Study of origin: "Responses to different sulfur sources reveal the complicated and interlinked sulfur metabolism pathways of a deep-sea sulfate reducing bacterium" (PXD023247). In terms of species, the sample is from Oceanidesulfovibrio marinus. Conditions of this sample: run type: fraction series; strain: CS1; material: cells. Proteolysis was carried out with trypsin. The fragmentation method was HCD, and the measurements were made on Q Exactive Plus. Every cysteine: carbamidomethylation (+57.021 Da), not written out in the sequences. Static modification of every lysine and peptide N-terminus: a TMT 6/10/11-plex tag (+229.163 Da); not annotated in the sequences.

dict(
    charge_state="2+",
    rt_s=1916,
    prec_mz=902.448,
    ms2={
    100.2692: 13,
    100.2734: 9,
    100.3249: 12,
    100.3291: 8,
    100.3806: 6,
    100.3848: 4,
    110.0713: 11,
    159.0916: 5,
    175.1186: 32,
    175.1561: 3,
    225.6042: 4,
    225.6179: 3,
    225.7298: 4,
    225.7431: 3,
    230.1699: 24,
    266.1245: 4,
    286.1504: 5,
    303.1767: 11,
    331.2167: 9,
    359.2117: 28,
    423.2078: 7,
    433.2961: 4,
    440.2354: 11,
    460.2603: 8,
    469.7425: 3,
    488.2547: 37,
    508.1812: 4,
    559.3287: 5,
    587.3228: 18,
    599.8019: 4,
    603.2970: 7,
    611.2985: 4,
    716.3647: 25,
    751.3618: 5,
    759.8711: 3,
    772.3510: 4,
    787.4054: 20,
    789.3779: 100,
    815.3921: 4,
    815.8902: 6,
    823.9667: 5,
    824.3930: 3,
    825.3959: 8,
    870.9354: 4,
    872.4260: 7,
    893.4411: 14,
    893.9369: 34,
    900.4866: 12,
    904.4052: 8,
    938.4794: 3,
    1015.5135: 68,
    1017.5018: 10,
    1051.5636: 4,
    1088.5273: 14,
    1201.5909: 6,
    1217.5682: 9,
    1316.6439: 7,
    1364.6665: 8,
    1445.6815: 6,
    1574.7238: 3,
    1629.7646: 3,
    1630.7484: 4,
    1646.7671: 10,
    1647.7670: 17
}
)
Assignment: EEVEAIDWYHQR
Chance of being right: 99%
Other contenders: n/a
Elemental formula: C78[13C]4H119N20[15N]O25 | Explained intensity: 78% | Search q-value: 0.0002 | Neutral mass: 1802.881 Da | Order not shown by the fragments: none
Fragment assignments: [(789.3779, "y5"), (1015.5135, "b7"), (488.2547, "b2"), (893.9369, "prec-NH3++"), (175.1186, "y1"), (359.2117, "b1"), (716.3647, "b4"), (230.1699, "whole tag"), (787.4054, "b5"), (587.3228, "b3"), (893.4411, "prec-H2O++"), (1088.5273, "y8"), (900.4866, "b6"), (440.2354, "y3"), (303.1767, "y2"), (110.0713, "imm. H"), (1217.5682, "y9"), (331.2167, "a1"), (1364.6665, "b9"), (904.4052, "y6"), (460.2603, "a2"), (423.2078, "y3-NH3"), (603.2970, "y4"), (1316.6439, "y10"), (1445.6815, "y11"), (815.8902, "b11++ M+1"), (1201.5909, "b8"), (159.0916, "imm. W"), (559.3287, "a3"), (286.1504, "y2-NH3"), (751.3618, "b10++"), (266.1245, "internal-HQ"), (815.3921, "b11++"), (772.3510, "y5-NH3"), (1629.7646, "b11")]